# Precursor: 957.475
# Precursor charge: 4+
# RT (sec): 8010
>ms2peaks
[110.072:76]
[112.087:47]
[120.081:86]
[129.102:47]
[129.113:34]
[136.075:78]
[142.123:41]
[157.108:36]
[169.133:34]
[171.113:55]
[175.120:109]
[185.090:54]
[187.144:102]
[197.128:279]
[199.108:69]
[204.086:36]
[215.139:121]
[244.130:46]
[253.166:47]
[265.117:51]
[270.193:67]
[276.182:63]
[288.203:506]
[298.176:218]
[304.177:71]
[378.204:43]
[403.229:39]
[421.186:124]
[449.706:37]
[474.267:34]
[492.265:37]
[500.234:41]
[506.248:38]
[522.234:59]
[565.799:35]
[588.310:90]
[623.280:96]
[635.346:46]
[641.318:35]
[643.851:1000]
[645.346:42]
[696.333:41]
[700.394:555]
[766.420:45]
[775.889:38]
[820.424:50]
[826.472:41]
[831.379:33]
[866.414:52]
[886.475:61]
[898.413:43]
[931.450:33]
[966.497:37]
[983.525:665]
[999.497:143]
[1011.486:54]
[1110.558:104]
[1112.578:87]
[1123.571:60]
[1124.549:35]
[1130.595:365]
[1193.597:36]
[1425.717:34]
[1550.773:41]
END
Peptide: LTTPTYGDLNHLVSATM(+15.99)SGVTTC(+47.98)LRFPGQLNADLR [very low]; LTTP(+15.99)TYGDLNHLVSATMSGVTTC(+47.98)LRFPGQLNADLR [very low]
These differ only in where the modification sits.
Precursor neutral mass: 3825.871 Da
Annotation for the first candidate: 110.072 is immonium H | 112.087 is immonium R-NH3 | 120.081 is immonium F | 129.113 is immonium R | 136.075 is immonium Y | 157.108 is y1-H2O | 171.113 is TP-CO internal | 175.120 is y1 | 187.144 is a2 | 197.128 is b2-H2O | 199.108 is TP internal | 215.139 is b2 | 244.130 is SGV internal | 265.117 is TY internal | 270.193 is y2-H2O | 276.182 is RF-CO internal | 288.203 is y2 | 298.176 is b3-H2O | 304.177 is RF internal | 403.229 is y3 | 421.186 is C(+47.98)LR internal | 474.267 is y4 | 492.265 is y9^2 | 522.234 is TC(+47.98)LR internal | 565.799 is y10^2 | 588.310 is y5 | 643.851 is y11^2 | 700.394 is y12^2 | 775.889 is y13^2 | 886.475 is y8 | 966.497 is y9-NH3 | 983.525 is y9 | 1112.578 is y10-H2O | 1130.595 is y10 | 1550.773 is y13

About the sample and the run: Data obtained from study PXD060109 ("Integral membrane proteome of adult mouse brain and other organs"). Taxon: Mus musculus. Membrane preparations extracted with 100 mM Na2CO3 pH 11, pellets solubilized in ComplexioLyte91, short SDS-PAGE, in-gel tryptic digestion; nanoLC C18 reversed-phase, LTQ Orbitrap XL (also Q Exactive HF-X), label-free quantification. Recorded for this sample: genotype: wild type; material: forebrain; extract: integral membrane fraction (carbonate-extracted); time: adult. The protease used was trypsin.